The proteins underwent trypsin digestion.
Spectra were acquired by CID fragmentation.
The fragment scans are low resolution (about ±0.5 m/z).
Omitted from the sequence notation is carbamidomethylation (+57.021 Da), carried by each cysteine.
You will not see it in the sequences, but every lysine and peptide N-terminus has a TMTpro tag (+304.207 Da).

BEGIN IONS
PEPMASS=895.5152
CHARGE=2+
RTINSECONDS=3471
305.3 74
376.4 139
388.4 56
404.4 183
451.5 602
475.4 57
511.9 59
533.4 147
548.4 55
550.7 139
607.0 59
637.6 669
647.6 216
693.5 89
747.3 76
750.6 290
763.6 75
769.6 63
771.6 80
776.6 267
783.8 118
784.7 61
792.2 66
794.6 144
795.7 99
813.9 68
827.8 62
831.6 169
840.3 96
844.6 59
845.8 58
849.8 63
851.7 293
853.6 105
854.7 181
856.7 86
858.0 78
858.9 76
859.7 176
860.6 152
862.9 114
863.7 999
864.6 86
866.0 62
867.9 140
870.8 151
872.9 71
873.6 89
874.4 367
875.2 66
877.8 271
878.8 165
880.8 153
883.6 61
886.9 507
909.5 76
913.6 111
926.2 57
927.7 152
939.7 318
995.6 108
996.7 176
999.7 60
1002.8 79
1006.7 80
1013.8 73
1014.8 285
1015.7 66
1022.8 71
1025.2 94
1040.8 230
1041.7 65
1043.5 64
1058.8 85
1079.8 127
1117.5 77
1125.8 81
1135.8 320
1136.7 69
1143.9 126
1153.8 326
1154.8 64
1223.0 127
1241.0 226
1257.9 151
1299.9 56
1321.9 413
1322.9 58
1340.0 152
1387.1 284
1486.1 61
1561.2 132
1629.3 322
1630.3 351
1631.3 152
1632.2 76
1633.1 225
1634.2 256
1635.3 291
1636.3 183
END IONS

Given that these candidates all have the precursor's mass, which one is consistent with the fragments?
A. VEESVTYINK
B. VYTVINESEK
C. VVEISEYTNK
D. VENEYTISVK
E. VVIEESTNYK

Answer: D
Series b and y, matched ions: 8 for A, 7 for B, 5 for C, 19 for D and 6 for E.

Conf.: 0.99
Peak assignments:
637.6 y3
451.5 y1
886.9 precursor-18(2+)
1321.9 b9-18
1153.8 b7
1135.8 b7-18
939.7 b5
851.7 y5
750.6 y4
1014.8 y6
776.6 b4
1040.8 b6
647.6 b3
404.4 b1
996.7 y6-18
1340.0 b9
1257.9 y8
533.4 b2
376.4 a1
550.7 y2
1143.9 y7
1125.8 y7-18
1022.8 b6-18
1015.7 y6 isotope
1041.7 b6 isotope
1154.8 b7 isotope